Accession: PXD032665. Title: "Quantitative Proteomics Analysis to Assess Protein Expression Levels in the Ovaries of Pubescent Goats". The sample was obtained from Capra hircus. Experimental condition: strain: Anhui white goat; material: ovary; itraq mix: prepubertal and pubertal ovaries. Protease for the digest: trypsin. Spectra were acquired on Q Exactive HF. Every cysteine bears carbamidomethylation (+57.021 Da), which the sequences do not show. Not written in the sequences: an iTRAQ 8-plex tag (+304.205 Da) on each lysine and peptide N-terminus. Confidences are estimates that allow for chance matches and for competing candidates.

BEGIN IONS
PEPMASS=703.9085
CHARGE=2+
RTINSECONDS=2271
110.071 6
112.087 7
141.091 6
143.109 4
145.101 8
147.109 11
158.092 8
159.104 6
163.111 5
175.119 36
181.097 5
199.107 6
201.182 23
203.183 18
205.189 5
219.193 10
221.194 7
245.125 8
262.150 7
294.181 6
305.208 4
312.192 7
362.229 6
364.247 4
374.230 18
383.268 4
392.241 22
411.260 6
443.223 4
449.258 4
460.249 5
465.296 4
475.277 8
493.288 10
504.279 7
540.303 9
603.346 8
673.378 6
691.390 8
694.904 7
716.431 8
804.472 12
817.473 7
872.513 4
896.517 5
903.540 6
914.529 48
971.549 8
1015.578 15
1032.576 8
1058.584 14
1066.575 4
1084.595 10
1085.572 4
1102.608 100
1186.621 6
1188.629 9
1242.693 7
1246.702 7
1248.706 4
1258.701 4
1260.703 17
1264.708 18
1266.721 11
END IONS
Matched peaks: 175.119 (y1) | 262.150 (y2) | 504.279 (y4) | 603.346 (y5) | 716.431 (y6) | 817.473 (y7) | 914.529 (y8) | 1015.578 (y9) | 392.241 (b1) | 493.288 (b2) | 691.390 (b4) | 804.472 (b5) | 903.540 (b6) | 1032.576 (b7) | 158.092 (y1-NH3) | 245.125 (y2-NH3) | 896.517 (y8-H2O) | 449.258 (y8-NH3²⁺) | 475.277 (b2-H2O) | 673.378 (b4-H2O) | 364.247 (a1) | 465.296 (a2) | 694.904 (prec-H2O²⁺) | 294.181 (int(PTL-H2O)) | 312.192 (int(PTL)) | 411.260 (int(PTLV)) | 540.303 (int(PTLVE)) | 112.087 (imm(R-NH3))
Candidate: STPTLVEISR (very strong, 99%)
Precursor error: -4.2 ppm
Matched intensity: 43%
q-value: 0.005
Observed mass: 1405.802 Da
Residues whose order the peaks leave open: none